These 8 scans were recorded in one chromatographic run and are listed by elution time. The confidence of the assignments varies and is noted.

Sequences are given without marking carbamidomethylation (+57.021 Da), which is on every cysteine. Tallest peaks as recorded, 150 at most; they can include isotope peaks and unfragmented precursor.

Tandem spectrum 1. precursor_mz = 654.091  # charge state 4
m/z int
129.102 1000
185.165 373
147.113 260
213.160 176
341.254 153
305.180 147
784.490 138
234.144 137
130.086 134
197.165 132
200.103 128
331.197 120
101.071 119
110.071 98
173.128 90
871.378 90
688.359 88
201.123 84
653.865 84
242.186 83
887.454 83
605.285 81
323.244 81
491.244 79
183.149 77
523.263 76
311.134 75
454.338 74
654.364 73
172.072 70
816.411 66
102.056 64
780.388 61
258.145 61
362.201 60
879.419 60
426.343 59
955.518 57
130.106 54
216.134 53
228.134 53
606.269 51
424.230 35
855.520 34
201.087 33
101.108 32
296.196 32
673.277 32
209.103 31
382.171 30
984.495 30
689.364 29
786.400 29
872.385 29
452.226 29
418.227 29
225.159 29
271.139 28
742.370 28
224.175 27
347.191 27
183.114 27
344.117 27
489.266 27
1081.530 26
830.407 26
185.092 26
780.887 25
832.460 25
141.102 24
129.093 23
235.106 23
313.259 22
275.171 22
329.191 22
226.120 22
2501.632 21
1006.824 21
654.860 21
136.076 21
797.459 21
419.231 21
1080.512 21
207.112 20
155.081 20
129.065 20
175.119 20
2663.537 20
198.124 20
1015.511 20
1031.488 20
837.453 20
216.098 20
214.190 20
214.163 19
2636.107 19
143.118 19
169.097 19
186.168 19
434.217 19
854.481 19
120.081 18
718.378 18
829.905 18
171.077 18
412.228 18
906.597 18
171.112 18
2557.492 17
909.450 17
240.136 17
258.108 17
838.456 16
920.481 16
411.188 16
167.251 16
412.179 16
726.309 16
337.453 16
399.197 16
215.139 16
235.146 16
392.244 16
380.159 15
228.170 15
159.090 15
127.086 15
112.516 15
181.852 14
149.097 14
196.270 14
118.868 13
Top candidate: KLVIN[Deamidated]GGNGTVEDRKPSELNGEASK - toss-up; alternatively KLVINGGN[Deamidated]GTVEDRKPSELNGEASK - toss-up
Fragment assignments (top candidate): 101.108 (a(1)), 102.056 (E immonium), 129.102 (y(1)-H2O), 130.086 (y(1)-NH3), 130.106 (y(1)-H2O iso1), 147.113 (y(1)), 209.103 (y(4)-NH3²⁺), 214.190 (a(2)), 216.134 (y(2)-H2O), 224.175 (b(2)-H2O), 225.159 (b(2)-NH3), 234.144 (y(2)), 235.146 (y(2) iso1), 240.136 (int GTV-H2O), 242.186 (b(2)), 258.108 (int GEA), 258.145 (int GTV), 305.180 (y(3)), 313.259 (a(3)), 323.244 (b(3)-H2O), 341.254 (b(3)), 344.117 (int N[Deamidated]GGN), 426.343 (a(4)), 434.217 (y(4)), 454.338 (b(4)), 491.244 (y(5)), 605.285 (y(6)), 718.378 (y(7)), 780.388 (y(14)²⁺), 780.887 (y(14)²⁺ iso1), 797.459 (b(8)), 829.905 (y(15)²⁺), 830.407 (y(15)²⁺ iso1), 837.453 (b(9)-NH3), 838.456 (b(9)-NH3 iso1), 854.481 (b(9)), 955.518 (b(10)), 1031.488 (y(10)), 1080.512 (y(21)²⁺)

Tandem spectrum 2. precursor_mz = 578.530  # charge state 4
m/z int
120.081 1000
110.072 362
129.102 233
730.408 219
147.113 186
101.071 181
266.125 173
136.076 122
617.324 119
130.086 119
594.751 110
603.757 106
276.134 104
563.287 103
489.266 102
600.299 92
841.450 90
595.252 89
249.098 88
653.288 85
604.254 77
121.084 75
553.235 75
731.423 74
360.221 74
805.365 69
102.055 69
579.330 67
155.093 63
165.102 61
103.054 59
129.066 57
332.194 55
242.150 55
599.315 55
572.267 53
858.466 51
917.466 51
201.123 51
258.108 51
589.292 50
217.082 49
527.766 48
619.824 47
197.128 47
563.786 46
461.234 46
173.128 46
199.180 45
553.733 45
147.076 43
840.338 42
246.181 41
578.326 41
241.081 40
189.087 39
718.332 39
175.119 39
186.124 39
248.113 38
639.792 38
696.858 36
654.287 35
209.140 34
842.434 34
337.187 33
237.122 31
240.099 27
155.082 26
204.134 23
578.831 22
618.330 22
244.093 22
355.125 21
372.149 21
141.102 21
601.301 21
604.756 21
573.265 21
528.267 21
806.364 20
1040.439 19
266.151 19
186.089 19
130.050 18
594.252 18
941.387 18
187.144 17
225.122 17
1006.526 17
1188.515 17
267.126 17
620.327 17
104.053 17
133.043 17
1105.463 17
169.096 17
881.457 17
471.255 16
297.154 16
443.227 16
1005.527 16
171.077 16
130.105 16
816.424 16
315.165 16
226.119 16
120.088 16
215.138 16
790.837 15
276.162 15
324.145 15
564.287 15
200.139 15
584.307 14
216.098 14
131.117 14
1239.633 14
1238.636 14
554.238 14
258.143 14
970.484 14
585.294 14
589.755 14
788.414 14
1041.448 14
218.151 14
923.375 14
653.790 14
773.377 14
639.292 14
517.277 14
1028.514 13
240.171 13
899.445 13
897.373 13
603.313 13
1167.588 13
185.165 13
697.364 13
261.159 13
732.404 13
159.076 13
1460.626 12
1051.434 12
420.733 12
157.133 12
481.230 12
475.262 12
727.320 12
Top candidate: HQHDRVCGDTVFQLQENVK picked at isotope +1 - near certain
Fragment assignments: 101.071 (Q immonium), 102.055 (E immonium), 110.072 (H immonium), 120.081 (F immonium), 121.084 (F immonium iso1), 129.102 (y(1)-H2O), 130.086 (y(1)-NH3), 130.105 (y(1)-H2O iso1), 133.043 (C(cam) immonium), 147.113 (y(1)), 173.128 (int TV-CO), 189.087 (int DT-CO), 201.123 (int TV), 216.098 (int EN-CO), 217.082 (int DT), 240.099 (int QE-H2O), 242.150 (int QL), 244.093 (int EN), 246.181 (y(2)), 248.113 (b(2)-H2O), 249.098 (b(2)-NH3), 258.108 (int QE), 266.125 (b(2)), 267.126 (b(2) iso1), 276.134 (int FQ), 360.221 (y(3)), 372.149 (int QEN), 420.733 (y(7)-H2O²⁺), 471.255 (y(4)-H2O), 489.266 (y(4)), 517.277 (int FQLQ), 553.235 (b(9)²⁺), 553.733 (b(9)²⁺ iso1), 554.238 (b(9)²⁺ iso2), 594.751 (b(10)-H2O²⁺), 595.252 (b(10)-H2O²⁺ iso1), 599.315 (y(5)-H2O), 600.299 (y(5)-NH3), 601.301 (y(5)-NH3 iso1), 603.757 (b(10)²⁺), 604.254 (b(10)²⁺ iso1), 604.756 (b(10)²⁺ iso2), 617.324 (y(5)), 618.330 (y(5) iso1), 653.288 (b(11)²⁺), 653.790 (b(11)²⁺ iso1), 730.408 (y(6)), 773.377 (b(6)), 841.450 (y(7)-NH3), 858.466 (y(7)), 1005.527 (y(8)), 1006.526 (y(8) iso1), 1105.463 (b(9))

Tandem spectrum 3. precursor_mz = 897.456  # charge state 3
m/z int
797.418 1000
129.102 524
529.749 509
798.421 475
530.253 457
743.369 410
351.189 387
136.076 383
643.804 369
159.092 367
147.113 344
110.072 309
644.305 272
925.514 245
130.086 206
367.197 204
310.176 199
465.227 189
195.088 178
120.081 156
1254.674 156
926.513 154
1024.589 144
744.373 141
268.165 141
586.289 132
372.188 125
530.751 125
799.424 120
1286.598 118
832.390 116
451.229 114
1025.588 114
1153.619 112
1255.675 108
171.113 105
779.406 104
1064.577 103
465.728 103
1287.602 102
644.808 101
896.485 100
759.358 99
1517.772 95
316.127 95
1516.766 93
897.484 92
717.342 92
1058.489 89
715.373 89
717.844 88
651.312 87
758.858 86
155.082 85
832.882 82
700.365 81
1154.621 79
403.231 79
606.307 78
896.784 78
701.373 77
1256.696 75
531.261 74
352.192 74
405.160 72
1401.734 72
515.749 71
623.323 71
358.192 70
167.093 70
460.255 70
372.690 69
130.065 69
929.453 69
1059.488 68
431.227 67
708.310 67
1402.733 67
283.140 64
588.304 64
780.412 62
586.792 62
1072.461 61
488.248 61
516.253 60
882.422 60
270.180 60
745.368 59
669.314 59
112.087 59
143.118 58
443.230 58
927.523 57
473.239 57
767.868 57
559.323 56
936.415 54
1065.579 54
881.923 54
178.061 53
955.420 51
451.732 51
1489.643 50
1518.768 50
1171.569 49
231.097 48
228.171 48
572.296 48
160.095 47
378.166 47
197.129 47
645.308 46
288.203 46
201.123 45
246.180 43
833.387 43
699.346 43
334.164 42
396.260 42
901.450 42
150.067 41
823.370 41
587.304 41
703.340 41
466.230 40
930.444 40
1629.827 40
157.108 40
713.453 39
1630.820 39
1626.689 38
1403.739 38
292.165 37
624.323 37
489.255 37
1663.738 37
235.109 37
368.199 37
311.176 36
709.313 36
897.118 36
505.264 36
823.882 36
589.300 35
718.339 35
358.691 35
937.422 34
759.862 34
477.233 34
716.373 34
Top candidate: GHRPGTHWEIDFTEVKPGLYGYK picked at isotope +3 - near certain
Fragment assignments: 110.072 (H immonium), 112.087 (R-NH3 immonium), 120.081 (F immonium), 129.102 (y(1)-H2O), 130.086 (y(1)-NH3), 136.076 (Y immonium), 143.118 (int GL-CO), 147.113 (y(1)), 155.082 (int PG), 159.092 (W immonium), 160.095 (W immonium iso1), 167.093 (a(2)), 171.113 (int GL), 195.088 (b(2)), 228.171 (int VK), 231.097 (int TE), 268.165 (int PGL), 292.165 (y(2)-H2O), 310.176 (y(2)), 316.127 (int WE), 334.164 (b(3)-NH3), 351.189 (b(3)), 352.192 (b(3) iso1), 367.197 (y(3)), 368.199 (y(3) iso1), 372.188 (b(7)²⁺), 372.690 (b(7)²⁺ iso1), 378.166 (int FTE), 396.260 (int KPGL), 431.227 (int PGLY), 465.227 (b(8)²⁺), 465.728 (b(8)²⁺ iso1), 466.230 (b(8)²⁺ iso2), 477.233 (int IDFT), 488.248 (int PGLYG), 489.255 (int PGLYG iso1), 505.264 (b(5)), 529.749 (b(9)²⁺), 530.253 (b(9)²⁺ iso1), 530.751 (b(9)²⁺ iso2), 586.289 (b(10)²⁺), 586.792 (b(10)²⁺ iso1), 588.304 (b(6)-H2O), 606.307 (b(6)), 643.804 (b(11)²⁺), 644.305 (b(11)²⁺ iso1), 644.808 (b(11)²⁺ iso2), 645.308 (b(11)²⁺ iso3), 651.312 (int PGLYGY), 700.365 (y(6)), 701.373 (y(6) iso1), 708.310 (int PGTHWE), 709.313 (int PGTHWE iso1), 715.373 (a(7)), 716.373 (a(7) iso1), 717.342 (b(12)²⁺), 717.844 (b(12)²⁺ iso1), 743.369 (b(7)), 744.373 (b(7) iso1), 758.858 (b(13)-H2O²⁺), 759.358 (b(13)-NH3²⁺), 759.862 (b(13)-NH3²⁺ iso1), 767.868 (b(13)²⁺), 797.418 (y(7)), 798.421 (y(7) iso1), 799.424 (y(7) iso2), 823.370 (b(14)-H2O²⁺), 823.882 (b(14)-NH3²⁺), 832.390 (b(14)²⁺), 881.923 (b(15)²⁺), 882.422 (b(15)²⁺ iso1), 901.450 (a(8)), 925.514 (y(8)), 926.513 (y(8) iso1), 927.523 (y(8) iso2), 929.453 (b(8)), 1024.589 (y(9)), 1025.588 (y(9) iso1), 1058.489 (b(9)), 1059.488 (b(9) iso1), 1153.619 (y(10)), 1154.621 (y(10) iso1), 1171.569 (b(10)), 1254.674 (y(11)), 1255.675 (y(11) iso1), 1286.598 (b(11)), 1287.602 (b(11) iso1), 1401.734 (y(12)), 1402.733 (y(12) iso1), 1403.739 (y(12) iso2), 1516.766 (y(13)), 1517.772 (y(13) iso1), 1518.768 (y(13) iso2), 1629.827 (y(14)), 1630.820 (y(14) iso1), 1663.738 (b(14))

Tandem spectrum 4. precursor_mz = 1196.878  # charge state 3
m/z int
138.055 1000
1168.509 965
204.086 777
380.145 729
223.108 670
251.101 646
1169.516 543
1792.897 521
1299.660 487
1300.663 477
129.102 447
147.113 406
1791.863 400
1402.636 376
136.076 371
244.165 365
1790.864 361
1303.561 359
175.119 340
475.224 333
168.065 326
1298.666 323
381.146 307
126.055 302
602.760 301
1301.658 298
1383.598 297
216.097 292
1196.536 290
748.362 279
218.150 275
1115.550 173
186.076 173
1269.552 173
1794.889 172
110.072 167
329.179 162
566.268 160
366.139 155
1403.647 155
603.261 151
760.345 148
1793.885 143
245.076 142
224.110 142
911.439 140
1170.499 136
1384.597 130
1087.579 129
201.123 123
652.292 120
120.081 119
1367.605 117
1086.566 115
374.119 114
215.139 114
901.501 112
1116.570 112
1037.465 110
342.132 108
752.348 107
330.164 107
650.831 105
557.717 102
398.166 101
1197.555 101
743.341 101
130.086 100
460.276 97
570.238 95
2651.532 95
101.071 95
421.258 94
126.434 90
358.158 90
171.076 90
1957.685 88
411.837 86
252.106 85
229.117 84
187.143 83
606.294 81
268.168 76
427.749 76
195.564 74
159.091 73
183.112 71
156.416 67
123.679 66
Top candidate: TQAHQGHWEEVVTLDEETLNTPCYCQLEAK picked at isotope +2 - very likely
Fragment assignments: 101.071 (Q immonium), 110.072 (H immonium), 129.102 (y(1)-H2O), 130.086 (y(1)-NH3), 136.076 (Y immonium), 147.113 (y(1)), 159.091 (W immonium), 201.123 (y(2)-NH3), 218.150 (y(2)), 329.179 (y(3)-H2O), 330.164 (y(3)-NH3), 358.158 (int EEV), 374.119 (int DEE), 460.276 (y(4)), 566.268 (b(5)), 602.760 (b(10)²⁺), 603.261 (b(10)²⁺ iso1), 652.292 (b(11)²⁺), 743.341 (b(13)-H2O²⁺), 748.362 (y(6)), 752.348 (b(13)²⁺), 760.345 (b(7)), 911.439 (y(7)), 1037.465 (b(18)-NH3²⁺), 1168.509 (y(9)), 1169.516 (y(9) iso1), 1269.552 (y(10)), 1303.561 (b(11)), 1383.598 (y(11)), 1384.597 (y(11) iso1), 1402.636 (b(12)), 1403.647 (b(12) iso1)

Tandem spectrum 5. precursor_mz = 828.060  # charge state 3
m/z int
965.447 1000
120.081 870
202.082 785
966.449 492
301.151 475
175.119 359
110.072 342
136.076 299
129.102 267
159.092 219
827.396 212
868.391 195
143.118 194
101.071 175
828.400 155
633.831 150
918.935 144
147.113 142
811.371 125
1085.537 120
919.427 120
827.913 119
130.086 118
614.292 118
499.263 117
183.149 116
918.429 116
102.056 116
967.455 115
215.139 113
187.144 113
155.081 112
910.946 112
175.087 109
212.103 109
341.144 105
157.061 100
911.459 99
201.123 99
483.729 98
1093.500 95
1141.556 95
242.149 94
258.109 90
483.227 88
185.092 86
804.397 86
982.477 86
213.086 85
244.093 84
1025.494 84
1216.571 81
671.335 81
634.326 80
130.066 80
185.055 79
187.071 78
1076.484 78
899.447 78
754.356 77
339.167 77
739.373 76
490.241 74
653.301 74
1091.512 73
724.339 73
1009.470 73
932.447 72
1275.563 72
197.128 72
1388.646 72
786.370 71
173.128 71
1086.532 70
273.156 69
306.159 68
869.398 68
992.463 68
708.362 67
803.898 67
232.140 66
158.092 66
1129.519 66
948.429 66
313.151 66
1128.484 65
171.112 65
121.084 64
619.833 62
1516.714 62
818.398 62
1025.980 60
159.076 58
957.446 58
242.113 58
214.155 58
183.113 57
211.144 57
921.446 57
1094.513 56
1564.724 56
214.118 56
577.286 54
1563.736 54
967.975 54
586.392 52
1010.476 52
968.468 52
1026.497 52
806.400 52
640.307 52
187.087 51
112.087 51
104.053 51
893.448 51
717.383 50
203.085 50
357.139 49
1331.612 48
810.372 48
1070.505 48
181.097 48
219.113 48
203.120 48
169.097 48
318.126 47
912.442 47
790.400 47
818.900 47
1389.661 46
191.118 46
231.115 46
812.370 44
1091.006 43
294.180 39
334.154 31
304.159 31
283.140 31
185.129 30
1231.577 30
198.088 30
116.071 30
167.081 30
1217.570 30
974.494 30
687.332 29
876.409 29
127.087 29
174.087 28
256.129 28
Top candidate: SNVMWLDRDGTLQPGSAYWER picked at isotope +1 - near certain
Fragment assignments: 101.071 (Q immonium), 102.056 (E immonium), 104.053 (M immonium), 112.087 (R-NH3 immonium), 136.076 (Y immonium), 158.092 (y(1)-NH3), 159.092 (W immonium), 174.087 (a(2)), 175.119 (y(1)), 185.055 (b(2)-NH3), 202.082 (b(2)), 203.085 (b(2) iso1), 242.113 (int PGS), 273.156 (a(3)), 283.140 (b(3)-H2O), 301.151 (b(3)), 304.159 (y(2)), 313.151 (int PGSA), 483.227 (y(8)²⁺), 483.729 (y(8)²⁺ iso1), 490.241 (y(3)), 653.301 (y(4)), 724.339 (y(5)), 811.371 (y(6)), 812.370 (y(6) iso1), 818.398 (y(14)²⁺), 818.900 (y(14)²⁺ iso1), 868.391 (y(7)), 869.398 (y(7) iso1), 932.447 (y(16)²⁺), 948.429 (y(8)-NH3), 965.447 (y(8)), 966.449 (y(8) iso1), 967.455 (y(8) iso2), 1025.494 (y(17)²⁺), 1076.484 (y(9)-NH3), 1091.006 (y(18)²⁺), 1091.512 (y(18)²⁺ iso1), 1093.500 (y(9)), 1275.563 (b(11)), 1388.646 (b(12)), 1389.661 (b(12) iso1), 1516.714 (b(13))

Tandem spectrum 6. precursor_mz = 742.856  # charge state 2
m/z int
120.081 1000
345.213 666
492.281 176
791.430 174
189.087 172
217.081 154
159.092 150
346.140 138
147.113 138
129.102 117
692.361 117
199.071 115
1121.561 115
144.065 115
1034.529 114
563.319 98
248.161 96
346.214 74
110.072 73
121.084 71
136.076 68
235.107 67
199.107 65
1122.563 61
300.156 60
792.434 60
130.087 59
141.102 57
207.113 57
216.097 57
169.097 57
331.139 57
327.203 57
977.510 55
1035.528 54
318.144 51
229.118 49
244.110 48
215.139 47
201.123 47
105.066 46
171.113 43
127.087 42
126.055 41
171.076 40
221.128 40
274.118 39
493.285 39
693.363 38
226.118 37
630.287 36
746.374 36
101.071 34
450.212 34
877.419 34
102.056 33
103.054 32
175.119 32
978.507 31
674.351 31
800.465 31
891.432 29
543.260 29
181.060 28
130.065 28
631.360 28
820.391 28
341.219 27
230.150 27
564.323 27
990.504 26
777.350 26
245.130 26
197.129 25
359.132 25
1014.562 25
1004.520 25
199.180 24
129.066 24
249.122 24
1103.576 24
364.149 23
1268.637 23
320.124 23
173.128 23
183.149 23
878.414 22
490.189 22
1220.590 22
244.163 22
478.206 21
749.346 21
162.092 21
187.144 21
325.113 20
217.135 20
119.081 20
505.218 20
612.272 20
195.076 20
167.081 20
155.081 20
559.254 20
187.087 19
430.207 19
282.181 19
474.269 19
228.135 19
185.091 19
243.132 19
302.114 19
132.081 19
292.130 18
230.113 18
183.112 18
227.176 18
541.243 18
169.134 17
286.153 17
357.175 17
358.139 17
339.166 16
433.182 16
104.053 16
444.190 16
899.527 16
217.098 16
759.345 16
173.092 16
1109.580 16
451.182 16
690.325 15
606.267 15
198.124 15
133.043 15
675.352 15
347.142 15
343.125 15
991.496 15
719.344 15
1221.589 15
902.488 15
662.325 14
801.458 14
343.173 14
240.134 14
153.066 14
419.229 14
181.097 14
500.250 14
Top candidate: DTFSGWVEAFPTK - near certain
Fragment assignments: 102.056 (E immonium), 120.081 (F immonium), 121.084 (F immonium iso1), 129.102 (y(1)-H2O), 130.087 (y(1)-NH3), 147.113 (y(1)), 159.092 (W immonium), 171.113 (int PT-CO), 181.097 (int PT-H2O), 189.087 (a(2)), 199.071 (b(2)-H2O), 199.107 (int PT), 201.123 (int VE-CO), 207.113 (int FS-CO), 217.081 (b(2)), 217.098 (int FS-H2O), 217.135 (int FP-CO), 221.128 (int TF-CO), 229.118 (int VE), 230.150 (y(2)-H2O), 235.107 (int FS), 244.110 (int GW), 245.130 (int FP), 248.161 (y(2)), 249.122 (int TF), 274.118 (int FSG-H2O), 286.153 (int WV), 292.130 (int FSG), 300.156 (int VEA), 327.203 (y(3)-H2O), 331.139 (int SGW), 345.213 (y(3)), 346.140 (b(3)-H2O), 346.214 (y(3) iso1), 347.142 (b(3)-H2O iso1), 364.149 (b(3)), 430.207 (int SGWV), 451.182 (b(4)), 474.269 (y(4)-H2O), 478.206 (int FSGW), 490.189 (b(5)-H2O), 492.281 (y(4)), 493.285 (y(4) iso1), 563.319 (y(5)), 564.323 (y(5) iso1), 674.351 (y(6)-H2O), 675.352 (y(6)-H2O iso1), 692.361 (y(6)), 693.363 (y(6) iso1), 791.430 (y(7)), 792.434 (y(7) iso1), 977.510 (y(8)), 978.507 (y(8) iso1), 1034.529 (y(9)), 1035.528 (y(9) iso1), 1121.561 (y(10)), 1122.563 (y(10) iso1), 1268.637 (y(11))

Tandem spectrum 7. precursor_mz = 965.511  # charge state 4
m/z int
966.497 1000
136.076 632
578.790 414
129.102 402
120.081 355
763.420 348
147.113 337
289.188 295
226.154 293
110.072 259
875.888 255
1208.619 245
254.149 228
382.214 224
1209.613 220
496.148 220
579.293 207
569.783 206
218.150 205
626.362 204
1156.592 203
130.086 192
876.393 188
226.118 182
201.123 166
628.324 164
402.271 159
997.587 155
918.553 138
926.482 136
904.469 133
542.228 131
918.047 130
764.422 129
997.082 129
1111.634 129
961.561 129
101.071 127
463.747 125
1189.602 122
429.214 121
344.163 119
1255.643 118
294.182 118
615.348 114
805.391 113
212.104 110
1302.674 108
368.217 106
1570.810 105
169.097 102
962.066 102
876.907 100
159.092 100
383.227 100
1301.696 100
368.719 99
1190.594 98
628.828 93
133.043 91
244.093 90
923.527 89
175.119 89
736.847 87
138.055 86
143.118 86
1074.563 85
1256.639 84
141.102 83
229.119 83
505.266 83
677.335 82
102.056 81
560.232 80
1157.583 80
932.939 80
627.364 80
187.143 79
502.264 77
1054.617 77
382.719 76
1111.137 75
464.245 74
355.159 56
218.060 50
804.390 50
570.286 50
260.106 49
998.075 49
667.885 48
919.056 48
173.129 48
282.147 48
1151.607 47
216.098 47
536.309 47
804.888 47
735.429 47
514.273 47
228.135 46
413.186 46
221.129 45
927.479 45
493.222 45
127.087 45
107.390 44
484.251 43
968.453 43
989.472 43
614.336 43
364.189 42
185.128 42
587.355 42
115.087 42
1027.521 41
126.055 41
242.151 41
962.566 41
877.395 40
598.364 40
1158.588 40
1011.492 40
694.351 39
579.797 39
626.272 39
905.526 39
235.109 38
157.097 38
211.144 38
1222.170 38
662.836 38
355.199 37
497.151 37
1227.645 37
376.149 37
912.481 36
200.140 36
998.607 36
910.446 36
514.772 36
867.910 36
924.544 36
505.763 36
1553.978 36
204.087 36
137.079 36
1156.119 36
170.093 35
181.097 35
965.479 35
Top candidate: GLREGLHYTEVCGYDIASPNAGPLFRVPITAVIAAK picked at isotope +3 - very likely
Fragment assignments: 102.056 (E immonium), 110.072 (H immonium), 120.081 (F immonium), 129.102 (y(1)-H2O), 130.086 (y(1)-NH3), 133.043 (C(cam) immonium), 136.076 (Y immonium), 137.079 (Y immonium iso1), 143.118 (a(2)), 147.113 (y(1)), 185.128 (int IA), 200.140 (y(2)-H2O), 201.123 (y(2)-NH3), 211.144 (int PL), 212.104 (int PN), 218.060 (int CG), 218.150 (y(2)), 226.118 (int AGP), 229.119 (int EV), 260.106 (int VC), 289.188 (y(3)), 382.214 (b(7)²⁺), 382.719 (b(7)²⁺ iso1), 383.227 (int PITA), 402.271 (y(4)), 463.747 (b(8)²⁺), 464.245 (b(8)²⁺ iso1), 496.148 (int CGYD), 497.151 (int CGYD iso1), 505.266 (b(9)-H2O²⁺), 505.763 (b(9)-H2O²⁺ iso1), 514.273 (b(9)²⁺), 514.772 (b(9)²⁺ iso1), 569.783 (b(10)-H2O²⁺), 570.286 (b(10)-H2O²⁺ iso1), 578.790 (b(10)²⁺), 579.293 (b(10)²⁺ iso1), 579.797 (b(10)²⁺ iso2), 598.364 (a(6)), 626.362 (b(6)), 627.364 (b(6) iso1), 628.324 (b(11)²⁺), 628.828 (b(11)²⁺ iso1), 735.429 (a(7)), 736.847 (b(13)²⁺), 763.420 (b(7)), 764.422 (b(7) iso1), 875.888 (b(15)²⁺), 876.393 (b(15)²⁺ iso1), 918.047 (y(18)²⁺), 918.553 (y(18)²⁺ iso1), 919.056 (y(18)²⁺ iso2), 926.482 (b(8)), 927.479 (b(8) iso1), 961.561 (y(19)²⁺), 962.066 (y(19)²⁺ iso1), 962.566 (y(19)²⁺ iso2), 997.082 (y(20)²⁺), 997.587 (y(20)²⁺ iso1), 1027.521 (b(9)), 1111.137 (y(22)²⁺), 1111.634 (y(22)²⁺ iso1), 1227.645 (a(11)), 1255.643 (b(11)), 1256.639 (b(11) iso1)

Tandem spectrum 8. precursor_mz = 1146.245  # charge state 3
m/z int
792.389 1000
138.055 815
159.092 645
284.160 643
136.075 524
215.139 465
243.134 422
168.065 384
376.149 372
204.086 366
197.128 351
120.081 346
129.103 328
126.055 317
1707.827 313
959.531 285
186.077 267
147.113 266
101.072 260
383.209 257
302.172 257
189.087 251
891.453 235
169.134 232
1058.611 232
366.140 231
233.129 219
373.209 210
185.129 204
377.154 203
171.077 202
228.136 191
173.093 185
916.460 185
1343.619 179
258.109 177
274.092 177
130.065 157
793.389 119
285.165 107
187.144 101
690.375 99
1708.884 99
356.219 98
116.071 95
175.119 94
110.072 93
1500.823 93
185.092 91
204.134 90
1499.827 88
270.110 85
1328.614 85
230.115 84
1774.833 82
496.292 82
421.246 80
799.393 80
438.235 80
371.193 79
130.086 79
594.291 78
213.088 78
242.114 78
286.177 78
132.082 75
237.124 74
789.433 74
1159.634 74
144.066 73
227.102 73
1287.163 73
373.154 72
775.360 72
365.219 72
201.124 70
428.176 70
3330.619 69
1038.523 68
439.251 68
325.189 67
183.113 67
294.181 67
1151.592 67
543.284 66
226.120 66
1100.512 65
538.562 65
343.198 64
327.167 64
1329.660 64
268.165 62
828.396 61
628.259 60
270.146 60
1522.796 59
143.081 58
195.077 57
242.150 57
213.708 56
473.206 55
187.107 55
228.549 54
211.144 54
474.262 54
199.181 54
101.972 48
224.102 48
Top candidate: STLATSSSQPVWLTAMDCPTSGVVGLVNCLRK picked at isotope +1 - very likely
Fragment assignments: 101.072 (Q immonium), 129.103 (y(1)-H2O), 130.086 (y(1)-NH3), 147.113 (y(1)), 159.092 (W immonium), 171.077 (b(2)-H2O), 189.087 (b(2)), 268.165 (int TLA-H2O), 284.160 (b(3)-H2O), 285.165 (b(3)-H2O iso1), 286.177 (int TLA), 302.172 (b(3)), 325.189 (int QPV), 343.198 (int SGVV), 373.209 (b(4)), 383.209 (int PVW), 474.262 (b(5)), 496.292 (int PVWL), 543.284 (b(6)-H2O), 690.375 (y(5)), 789.433 (y(6)), 959.531 (y(8)), 1058.611 (y(9)), 1287.163 (y(23)²⁺), 1499.827 (y(14)), 1500.823 (y(14) iso1), 3330.619 (y(31)-H2O)

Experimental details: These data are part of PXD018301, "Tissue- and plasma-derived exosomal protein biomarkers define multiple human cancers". Organisms in this study: Homo sapiens and Mus musculus. Recorded for this sample: strain: Pan02 (pancreatic cancer cell line); material: exosomes from cell culture supernatant; extract: sequential ultracentrifugation, tryptic digest. Digestion protease: trypsin. MS/MS fragmentation: HCD.